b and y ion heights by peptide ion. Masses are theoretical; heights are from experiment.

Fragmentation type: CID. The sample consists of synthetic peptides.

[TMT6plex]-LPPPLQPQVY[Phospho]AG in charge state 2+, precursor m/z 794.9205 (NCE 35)
343.254  12 b1 / 390.106  4 y3 / 489.174  4 y4
634.413  1 b4 / 714.286  68 y6 / 747.497  21 b5
842.344  5 y7 / 875.555  100 b6 / 1052.481  2 y9
1100.667  8 b8 / 1199.735  9 b9 / 1246.587  12 y11

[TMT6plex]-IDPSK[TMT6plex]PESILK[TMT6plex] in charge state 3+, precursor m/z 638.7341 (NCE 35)
343.254  4 b1 / 345.242  2 y4++ / 376.276  6 y1
458.281  60 b2 / 489.360  5 y2 / 500.316  13 b5++
548.842  1 b6++ / 602.444  2 y3 / 613.363  12 b7++
656.879  4 b8++ / 680.434  2 y8++ / 689.476  9 y4
713.421  4 b9++ / 728.961  100 y9++ / 769.963  4 b10++
786.474  9 y10++ / 818.518  3 y5 / 915.571  14 y6

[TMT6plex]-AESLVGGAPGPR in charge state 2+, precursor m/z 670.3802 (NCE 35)
272.172  1 y2 / 301.207  32 b1 / 329.193  6 y3
426.246  37 y4 / 430.250  56 b2 / 497.283  7 y5
517.282  31 b3 / 520.280  2 y11++ / 554.305  12 y6
611.326  61 y7 / 630.366  51 b4 / 710.394  52 y8
729.434  55 b5 / 786.456  16 b6 / 823.478  20 y9
843.477  62 b7 / 910.510  83 y10 / 914.514  100 b8
1011.567  2 b9 / 1039.553  33 y11 / 1068.589  12 b10
1165.641  9 b11

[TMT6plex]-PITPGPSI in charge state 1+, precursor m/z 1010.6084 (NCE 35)
316.187  1 y3 / 440.307  31 b2 / 470.261  10 y5
541.355  100 b3 / 571.309  6 y6 / 638.407  1 b4
695.429  15 b5 / 879.514  14 b7

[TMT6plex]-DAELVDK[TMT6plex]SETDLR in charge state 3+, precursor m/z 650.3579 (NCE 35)
288.203  22 y2 / 345.197  1 b1 / 504.278  1 y4
539.309  8 y7++ / 545.277  2 b3 / 615.361  1 b7++
658.361  2 b4 / 702.898  2 y10++ / 723.398  4 b9++
757.429  1 b5 / 802.938  2 y12++ / 831.435  100 b11++
872.456  7 b6 / 887.977  3 b12++

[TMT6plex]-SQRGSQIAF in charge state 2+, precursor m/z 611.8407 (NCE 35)
237.123  3 y2 / 317.202  1 b1 / 350.207  2 y3
373.211  2 b5++ / 437.241  34 b6++ / 445.261  2 b2
453.743  1 y8++ / 493.783  52 b7++ / 529.301  100 b8++
601.362  3 b3 / 745.415  2 b5 / 778.421  1 y7
873.474  8 b6 / 906.479  2 y8 / 986.558  5 b7
1057.595  2 b8

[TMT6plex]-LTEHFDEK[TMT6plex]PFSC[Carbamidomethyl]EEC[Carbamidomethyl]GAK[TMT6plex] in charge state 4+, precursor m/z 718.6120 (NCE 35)
332.686  7 y4++ / 355.705  9 b4++ / 376.276  23 y1
397.207  1 y5++ / 429.240  7 b5++ / 444.302  1 b2
447.313  16 y2 / 486.753  19 b6++ / 486.938  22 b8+++
504.334  49 y3 / 519.289  2 b9+++ / 541.744  1 y7++
551.274  8 b7++ / 568.312  9 b10+++ / 573.345  10 b3
585.260  2 y8++ / 597.322  6 b11+++ / 650.666  5 b12+++
664.365  40 y4 / 693.680  46 b13+++ / 707.321  8 y10++
710.403  5 b4 / 729.903  35 b8++ / 736.694  100 b14+++
767.034  3 y15+++ / 790.038  100 b15+++ / 793.408  12 y5
809.045  48 b16+++ / 832.724  29 b17+++ / 851.964  10 b10++
857.472  1 b5 / 885.950  9 y11++ / 895.480  7 b11++
922.450  4 y6 / 950.471  8 y12++ / 972.499  3 b6
975.495  4 b12++ / 1007.984  12 y13++ / 1040.016  16 b13++
1081.519  6 y14++ / 1082.481  5 y7 / 1101.541  1 b7
1104.538  20 b14++ / 1169.513  2 y8 / 1413.634  3 y10